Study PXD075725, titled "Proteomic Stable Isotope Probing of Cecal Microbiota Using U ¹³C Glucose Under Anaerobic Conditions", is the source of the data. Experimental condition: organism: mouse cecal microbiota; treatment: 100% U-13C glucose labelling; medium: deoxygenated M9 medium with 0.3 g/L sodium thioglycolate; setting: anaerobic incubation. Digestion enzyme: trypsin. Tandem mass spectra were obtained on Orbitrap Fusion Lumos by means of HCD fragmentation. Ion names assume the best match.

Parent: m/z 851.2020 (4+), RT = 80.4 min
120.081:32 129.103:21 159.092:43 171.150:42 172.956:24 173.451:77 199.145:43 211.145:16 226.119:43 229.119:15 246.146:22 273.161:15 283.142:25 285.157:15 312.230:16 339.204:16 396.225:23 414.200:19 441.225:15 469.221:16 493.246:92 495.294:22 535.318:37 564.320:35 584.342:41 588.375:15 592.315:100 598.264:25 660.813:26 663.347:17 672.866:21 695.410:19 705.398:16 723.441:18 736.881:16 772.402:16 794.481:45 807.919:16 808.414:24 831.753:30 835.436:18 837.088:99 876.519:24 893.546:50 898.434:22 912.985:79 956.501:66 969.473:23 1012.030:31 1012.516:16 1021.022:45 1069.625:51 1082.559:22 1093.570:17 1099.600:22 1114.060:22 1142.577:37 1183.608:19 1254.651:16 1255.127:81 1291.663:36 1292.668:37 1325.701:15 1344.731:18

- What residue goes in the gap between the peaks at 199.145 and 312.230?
  The step is 113.085; leucine or isoleucine (L/I) has residue mass 113.084 and matches it.

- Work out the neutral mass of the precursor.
  3400.779 Da, from (m/z − 1.00728) × 4.

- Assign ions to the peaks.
  F immonium (120.081), W immonium (159.092), a2 (171.150), b2 (199.145), PI internal (211.145), PQ internal (226.119), EV internal (229.119), PQG internal (283.142), NAV internal (285.157), b3 (312.230), PINA internal (396.225), PQGW internal (469.221), PINAV internal (495.294), y10++ (592.315), PQGWE internal (598.264), y12++ (663.347), b7 (723.441), y13++ (736.881), y14++ (772.402), b8 (794.481), y15++ (807.919), y15++ M+1 (808.414), y23+++ (837.088), b9-NH3 (876.519), b9 (893.546), y7 (898.434), y17++ (912.985), y18++ (956.501), y8 (969.473), y19-H2O++ (1012.030), y19-NH3++ (1012.516), y19++ (1021.022), y9 (1082.559), y20++ (1114.060), y21++ (1142.577), y10 (1183.608), y11 (1254.651), y23++ (1255.127), y12 (1325.701), b13-NH3 (1344.731)

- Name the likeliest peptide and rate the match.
  VVLSPINAVPQGWESPLAAFAATLAHEQEVTR
P(correct): 99%
Alternatives: none

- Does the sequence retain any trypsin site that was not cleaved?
  Zero missed sites.

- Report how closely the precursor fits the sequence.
  The expected m/z is 851.2018, making the error +0.3 ppm.